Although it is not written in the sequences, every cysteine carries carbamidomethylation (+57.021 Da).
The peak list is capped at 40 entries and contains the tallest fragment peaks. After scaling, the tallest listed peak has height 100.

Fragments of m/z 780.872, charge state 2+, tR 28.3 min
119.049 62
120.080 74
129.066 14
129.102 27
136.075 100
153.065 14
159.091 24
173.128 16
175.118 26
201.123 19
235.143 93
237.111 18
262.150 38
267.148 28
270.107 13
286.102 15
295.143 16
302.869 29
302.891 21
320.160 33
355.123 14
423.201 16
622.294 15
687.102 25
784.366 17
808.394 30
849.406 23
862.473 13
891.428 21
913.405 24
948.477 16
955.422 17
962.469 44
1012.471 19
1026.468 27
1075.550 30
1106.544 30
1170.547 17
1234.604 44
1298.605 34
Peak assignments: 175.118 [y1 +R]; 262.150 [y2 +S]; 784.366 [y6]; 913.405 [y7 +E]; 1012.471 [y8 +V]; 1170.547 [y10 +GT]; 1298.605 [y12 +GA]; 320.160 [b3 +YVG]; 849.406 [y7-CH4SO]; 948.477 [y8-CH4SO]; 1106.544 [y10-CH4SO]; 1234.604 [y12-CH4SO]; 235.143 [a2]; 129.066 [int(GA)]; 173.128 [int(TV-CO)]; 201.123 [int(TV)]; 120.080 [immonium F]; 136.075 [immonium Y]
Shortlist:
1. YVGAGTVEFIM[Oxidation]DSR, 99%
PTMs: oxidation on M11; Matched intensity: 55%; Cleavages seen: 8 of 13; Organism: Mus musculus; Measured neutral mass: 1559.729 Da

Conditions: Sampled organism(s): Mus musculus. Sample conditions: genotype: wild type; treatment: anti-MCCA antibody pull-down. Cleavage enzyme: trypsin. Which instrument and fragmentation? Q Exactive and HCD.